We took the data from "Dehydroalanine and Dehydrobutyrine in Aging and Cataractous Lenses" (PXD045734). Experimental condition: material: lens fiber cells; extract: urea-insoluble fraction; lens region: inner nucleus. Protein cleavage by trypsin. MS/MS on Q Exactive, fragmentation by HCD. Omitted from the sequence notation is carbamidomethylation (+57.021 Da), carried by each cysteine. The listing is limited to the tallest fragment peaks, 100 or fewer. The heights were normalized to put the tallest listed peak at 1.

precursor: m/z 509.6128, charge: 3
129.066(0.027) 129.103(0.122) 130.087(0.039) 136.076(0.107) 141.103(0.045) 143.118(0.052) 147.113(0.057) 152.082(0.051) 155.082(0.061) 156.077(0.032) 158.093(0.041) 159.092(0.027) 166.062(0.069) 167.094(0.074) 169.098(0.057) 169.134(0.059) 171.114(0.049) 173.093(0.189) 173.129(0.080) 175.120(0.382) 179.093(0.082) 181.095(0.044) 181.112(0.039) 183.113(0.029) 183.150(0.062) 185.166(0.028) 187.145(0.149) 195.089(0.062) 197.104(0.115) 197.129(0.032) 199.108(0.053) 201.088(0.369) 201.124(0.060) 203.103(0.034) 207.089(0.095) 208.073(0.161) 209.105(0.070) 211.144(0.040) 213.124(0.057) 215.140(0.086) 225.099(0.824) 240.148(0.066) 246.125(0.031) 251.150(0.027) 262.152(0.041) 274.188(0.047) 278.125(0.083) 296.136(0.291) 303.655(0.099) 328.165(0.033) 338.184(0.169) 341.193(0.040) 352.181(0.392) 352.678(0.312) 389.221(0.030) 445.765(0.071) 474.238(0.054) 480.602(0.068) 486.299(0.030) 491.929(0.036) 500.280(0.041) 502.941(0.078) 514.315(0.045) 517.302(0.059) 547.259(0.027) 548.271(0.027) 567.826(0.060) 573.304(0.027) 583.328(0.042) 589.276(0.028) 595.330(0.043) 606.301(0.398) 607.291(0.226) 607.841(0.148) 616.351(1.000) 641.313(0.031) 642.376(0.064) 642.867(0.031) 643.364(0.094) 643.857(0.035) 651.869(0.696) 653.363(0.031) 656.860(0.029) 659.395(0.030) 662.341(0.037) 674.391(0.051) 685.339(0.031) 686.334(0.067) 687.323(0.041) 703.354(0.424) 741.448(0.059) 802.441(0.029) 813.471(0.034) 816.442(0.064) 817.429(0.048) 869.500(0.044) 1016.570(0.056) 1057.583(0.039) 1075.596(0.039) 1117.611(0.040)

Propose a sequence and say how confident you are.
SHAPTFQVQSIRR
Probability correct: 99%

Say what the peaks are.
{"616.35": "y10++", "225.10": "b2", "651.87": "y11++", "175.12": "y1", "296.14": "b3", "607.84": "y10-NH3++", "197.10": "a2", "207.09": "b2-H2O", "278.13": "b3-H2O", "173.13": "int SI-CO", "209.11": "int HA", "480.60": "y12+++", "642.38": "y5-NH3", "201.12": "int SI", "567.83": "y9++", "517.30": "y8++", "169.10": "int AP", "1016.57": "y8-NH3", "474.24": "int PTFQ", "199.11": "int PT", "171.11": "int PT-CO", "514.32": "y4-NH3", "141.10": "int AP-CO", "869.50": "y7-NH3", "158.09": "y1-NH3", "1117.61": "y9-NH3", "642.87": "y11-H2O++", "641.31": "b6", "659.40": "y5", "183.11": "int SI-H2O", "573.30": "int PTFQV"}